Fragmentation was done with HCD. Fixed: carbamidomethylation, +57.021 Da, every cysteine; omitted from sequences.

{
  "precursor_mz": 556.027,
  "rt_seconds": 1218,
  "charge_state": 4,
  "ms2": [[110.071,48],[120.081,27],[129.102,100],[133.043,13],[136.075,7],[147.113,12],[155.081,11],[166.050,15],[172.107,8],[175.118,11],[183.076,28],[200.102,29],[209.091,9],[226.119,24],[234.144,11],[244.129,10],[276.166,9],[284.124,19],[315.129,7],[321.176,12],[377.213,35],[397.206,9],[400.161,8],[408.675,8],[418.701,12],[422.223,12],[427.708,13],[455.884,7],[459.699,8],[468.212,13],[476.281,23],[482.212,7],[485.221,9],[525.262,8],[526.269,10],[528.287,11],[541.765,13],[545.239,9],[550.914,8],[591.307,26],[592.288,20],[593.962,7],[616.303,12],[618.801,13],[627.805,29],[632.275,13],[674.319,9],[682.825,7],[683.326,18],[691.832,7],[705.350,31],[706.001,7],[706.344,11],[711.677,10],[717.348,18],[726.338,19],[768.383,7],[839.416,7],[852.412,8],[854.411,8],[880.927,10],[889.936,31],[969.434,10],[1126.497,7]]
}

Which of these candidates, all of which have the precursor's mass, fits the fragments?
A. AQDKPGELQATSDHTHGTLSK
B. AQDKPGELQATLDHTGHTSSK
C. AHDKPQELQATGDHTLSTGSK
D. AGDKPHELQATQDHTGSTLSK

Option B: AQDKPGELQATLDHTGHTSSK. The number of matched b and y ions is 12 for A, 19 for B, 3 for C and 3 for D.

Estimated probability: 99%
Ion assignments: 110.071: immonium H; 129.102: y1-H2O; 147.113: y1; 155.081: int. PG; 172.107: a2; 183.076: b2-NH3; 200.102: b2; 234.144: y2; 244.129: int. DK; 284.124: int. PGE; 315.129: b3; 321.176: y3; 397.206: int. PGEL; 418.701: y8-H2O²⁺; 422.223: y4; 427.708: y8²⁺; 485.221: y9²⁺; 525.262: int. PGELQ; 541.765: y10²⁺; 592.288: y11²⁺; 616.303: y6; 618.801: y12-H2O²⁺; 627.805: y12²⁺; 682.825: y13-H2O²⁺; 683.326: y13-NH3²⁺; 691.832: y13²⁺; 717.348: y7; 726.338: b7; 839.416: b8; 854.411: y8; 880.927: y17-H2O²⁺; 889.936: y17²⁺; 969.434: y9
Apparently also in the isolation window: KFEHCNFNDVTTR, charge 3, m/z 556.59; its peaks: 175.118: y1; 276.166: y2; 377.213: y3; 476.281: y4; 591.307: y5; 705.350: y6; 1126.497: y9